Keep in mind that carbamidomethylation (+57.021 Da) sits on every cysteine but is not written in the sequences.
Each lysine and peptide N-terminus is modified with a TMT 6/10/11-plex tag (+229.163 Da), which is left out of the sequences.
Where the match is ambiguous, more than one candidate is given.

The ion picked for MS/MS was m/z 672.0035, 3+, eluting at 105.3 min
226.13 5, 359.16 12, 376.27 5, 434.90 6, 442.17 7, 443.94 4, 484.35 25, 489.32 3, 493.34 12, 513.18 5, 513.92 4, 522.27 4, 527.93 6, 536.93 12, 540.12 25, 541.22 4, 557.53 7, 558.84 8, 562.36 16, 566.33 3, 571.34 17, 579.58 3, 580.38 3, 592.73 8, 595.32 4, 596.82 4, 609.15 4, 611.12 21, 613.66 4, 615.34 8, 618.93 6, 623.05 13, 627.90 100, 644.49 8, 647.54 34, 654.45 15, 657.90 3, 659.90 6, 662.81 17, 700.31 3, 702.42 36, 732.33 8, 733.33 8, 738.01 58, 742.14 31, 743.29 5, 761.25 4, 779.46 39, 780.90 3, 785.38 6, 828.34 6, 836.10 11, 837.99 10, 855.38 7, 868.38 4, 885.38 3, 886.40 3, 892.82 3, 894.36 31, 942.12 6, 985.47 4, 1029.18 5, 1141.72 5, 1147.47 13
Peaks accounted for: 359.16 (y3), 442.17 (y4-H3PO4), 493.34 (b7++), 513.18 (y5-H3PO4), 536.93 (b8++), 540.12 (y4), 541.22 (y4 13C), 571.34 (b9-H2O++), 580.38 (b9++), 611.12 (y5), 627.90 (b10-H2O++), 654.45 (b4-H2O), 702.42 (b11++), 738.01 (b12++), 742.14 (y6), 743.29 (y6 13C), 779.46 (b13-H3PO4++), 785.38 (b5), 855.38 (y7), 985.47 (b7)
Potential peptides:
1) ILESITVSSLMAT[+79.9663]PQD (secure)
Modified residues: phosphorylation on T13; Formula: C81[13C]4H146N18[15N]O32PS; Explained intensity: 55%; Precursor neutral mass: 2012.989 Da; Specificity: one end was not made by the enzyme; Order not shown by the fragments: I1-I5, T6-V7, P14-D16

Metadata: The sample is from Homo sapiens. Sample conditions: strain: HEK293T; material: cells; extract: phosphopeptide enrichment (Fe-NTA); fraction: 6. The digesting enzyme was trypsin. Instrument = Orbitrap Fusion Lumos; fragmentation = CID. Low-resolution MS/MS; allow 0.5 m/z on fragment masses.